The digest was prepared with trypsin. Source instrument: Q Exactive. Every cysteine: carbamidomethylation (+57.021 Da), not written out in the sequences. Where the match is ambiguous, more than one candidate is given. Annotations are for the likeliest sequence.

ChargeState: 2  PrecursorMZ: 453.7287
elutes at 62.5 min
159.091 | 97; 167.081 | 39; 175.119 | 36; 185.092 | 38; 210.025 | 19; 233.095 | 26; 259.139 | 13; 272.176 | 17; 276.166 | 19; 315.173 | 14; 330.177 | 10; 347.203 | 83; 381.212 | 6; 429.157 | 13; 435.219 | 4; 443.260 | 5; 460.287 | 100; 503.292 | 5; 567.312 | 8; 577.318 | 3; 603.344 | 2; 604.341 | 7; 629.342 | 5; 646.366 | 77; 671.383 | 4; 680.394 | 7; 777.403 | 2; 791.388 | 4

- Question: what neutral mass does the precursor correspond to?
  905.443 Da, calculated as (m/z − 1.00728) × 2.

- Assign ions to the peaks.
  175.12,y1
276.17,y2
347.20,y3
460.29,y4
646.37,y5
777.40,y6
259.14,y2-NH3
330.18,y3-NH3
443.26,y4-NH3
629.34,y5-NH3
315.17,y5-NH3^2+
429.16,b3-H2O
233.10,a2
159.09,imm(W)

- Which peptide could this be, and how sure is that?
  {"EMWLATR": "very strong, 99%"}